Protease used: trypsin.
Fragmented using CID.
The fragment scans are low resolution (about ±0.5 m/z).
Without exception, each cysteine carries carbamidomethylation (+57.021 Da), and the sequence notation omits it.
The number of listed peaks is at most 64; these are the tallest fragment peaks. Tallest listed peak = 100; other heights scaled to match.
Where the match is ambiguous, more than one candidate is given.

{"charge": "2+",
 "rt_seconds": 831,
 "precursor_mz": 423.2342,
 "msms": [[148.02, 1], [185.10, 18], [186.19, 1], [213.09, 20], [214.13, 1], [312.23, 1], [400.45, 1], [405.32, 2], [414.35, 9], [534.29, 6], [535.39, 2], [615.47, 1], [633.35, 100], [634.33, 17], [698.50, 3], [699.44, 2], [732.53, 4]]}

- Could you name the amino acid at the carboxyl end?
  E (glutamate).

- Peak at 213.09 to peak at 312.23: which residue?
  The step is 99.14; valine (V) has residue mass 99.07 and matches it.

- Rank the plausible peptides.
  IVVKEEE [0.98]

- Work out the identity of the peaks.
  m/z 633.35: y5
m/z 213.09: b2
m/z 185.10: a2
m/z 634.33: y5 13C
m/z 414.35: parent-H2O^2
m/z 534.29: y4
m/z 732.53: y6
m/z 698.50: b6
m/z 535.39: y4 13C
m/z 699.44: b6 13C
m/z 312.23: b3
m/z 148.02: y1

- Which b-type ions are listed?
  b2, b3 and b6.

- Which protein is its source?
  Small ribosomal subunit protein bS6 (rpsF, P21468), residues 89 to 95.